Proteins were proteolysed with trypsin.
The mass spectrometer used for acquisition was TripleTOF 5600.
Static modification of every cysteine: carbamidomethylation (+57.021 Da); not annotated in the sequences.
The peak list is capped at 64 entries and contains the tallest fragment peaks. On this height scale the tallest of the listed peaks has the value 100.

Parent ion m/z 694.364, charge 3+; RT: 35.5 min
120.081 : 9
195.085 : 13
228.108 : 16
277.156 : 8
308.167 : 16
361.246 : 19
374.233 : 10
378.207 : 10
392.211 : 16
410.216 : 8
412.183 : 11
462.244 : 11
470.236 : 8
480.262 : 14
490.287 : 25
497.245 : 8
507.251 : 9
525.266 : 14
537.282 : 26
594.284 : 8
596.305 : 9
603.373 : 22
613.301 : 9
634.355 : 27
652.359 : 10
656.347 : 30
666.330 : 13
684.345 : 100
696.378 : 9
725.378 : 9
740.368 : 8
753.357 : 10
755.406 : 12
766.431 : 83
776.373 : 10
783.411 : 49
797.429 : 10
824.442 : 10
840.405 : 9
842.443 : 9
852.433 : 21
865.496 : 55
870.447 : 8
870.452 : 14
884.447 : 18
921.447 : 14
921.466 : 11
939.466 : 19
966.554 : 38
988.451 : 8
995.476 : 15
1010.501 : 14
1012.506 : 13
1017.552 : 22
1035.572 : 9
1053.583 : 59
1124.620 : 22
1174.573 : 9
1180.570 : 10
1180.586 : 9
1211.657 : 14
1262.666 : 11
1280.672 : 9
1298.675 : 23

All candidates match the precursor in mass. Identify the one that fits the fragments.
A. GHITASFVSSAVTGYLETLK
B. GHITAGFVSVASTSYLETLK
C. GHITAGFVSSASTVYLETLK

C

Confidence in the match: 0.99
Interpreted peaks: 361.25 y3 +TLK, 490.29 y4 +E, 603.37 y5 +L, 766.43 y6 +Y, 865.50 y7 +V, 966.55 y8 +T, 1053.58 y9 +S, 1124.62 y10 +A, 1211.66 y11 +S, 1298.68 y12 +S, 195.09 b2 +GH, 308.17 b3 +I, 480.26 b5 +TA, 537.28 b6 +G, 684.35 b7 +F, 783.41 b8 +V, 392.21 b8^2, 870.45 b9 +S, 1035.57 y9-H2O, 1280.67 y12-H2O, 462.24 b5-H2O, 666.33 b7-H2O, 852.43 b9-H2O, 939.47 b10-H2O, 470.24 b10-H2O^2, 1010.50 b11-H2O, 656.35 a7, 277.16 YL internal, 120.08 imm(F)